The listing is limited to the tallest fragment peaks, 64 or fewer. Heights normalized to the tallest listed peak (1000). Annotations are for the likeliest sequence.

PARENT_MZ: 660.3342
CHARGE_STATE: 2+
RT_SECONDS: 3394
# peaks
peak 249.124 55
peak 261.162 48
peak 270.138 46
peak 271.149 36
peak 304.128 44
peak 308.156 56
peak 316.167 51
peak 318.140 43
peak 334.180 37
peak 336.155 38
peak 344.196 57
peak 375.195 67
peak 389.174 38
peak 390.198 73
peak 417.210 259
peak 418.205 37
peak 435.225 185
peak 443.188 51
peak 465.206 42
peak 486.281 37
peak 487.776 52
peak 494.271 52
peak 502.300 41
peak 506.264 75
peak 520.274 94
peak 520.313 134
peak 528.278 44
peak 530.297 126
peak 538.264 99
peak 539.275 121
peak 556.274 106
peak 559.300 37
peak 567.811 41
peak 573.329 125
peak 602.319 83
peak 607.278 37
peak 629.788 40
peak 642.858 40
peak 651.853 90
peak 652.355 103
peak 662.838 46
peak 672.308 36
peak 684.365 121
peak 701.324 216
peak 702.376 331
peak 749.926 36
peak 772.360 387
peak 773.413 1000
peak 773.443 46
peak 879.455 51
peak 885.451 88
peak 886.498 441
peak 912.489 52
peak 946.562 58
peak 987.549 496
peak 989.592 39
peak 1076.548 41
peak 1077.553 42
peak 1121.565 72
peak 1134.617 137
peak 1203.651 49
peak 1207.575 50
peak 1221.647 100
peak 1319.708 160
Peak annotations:
y3 +NNK 375.195
y4 +Y 538.264
y5 +Y 701.324
y6 +A 772.360
y7 +I 885.451
b4 435.225
b4-H2O 417.210
b5-H2O 530.297
Assignment: LSSFIAYYNNK [0.99]
Molecular formula: C62H90N14O18 | Precursor error: -1.4 ppm | From protein: DUF2490 domain-containing protein (SAMN05444388_103397, A0A1M5LAJ4) | Organism: Flavobacterium johnsoniae | Residues the ladder does not order: L1-F4, N9-K11
Further peaks fit a co-eluting peptide: VSFTIAENQIAK, charge 2, m/z 660.86; its peaks: y6 702.376, y7 773.413, y8 886.498, y9 987.549, y10 1134.617, y11 1221.647

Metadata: The sample analysed here came from Flavobacterium johnsoniae. Sample conditions: medium: CYE medium. Proteolysis was carried out with trypsin. Acquisition was done on timsTOF Pro.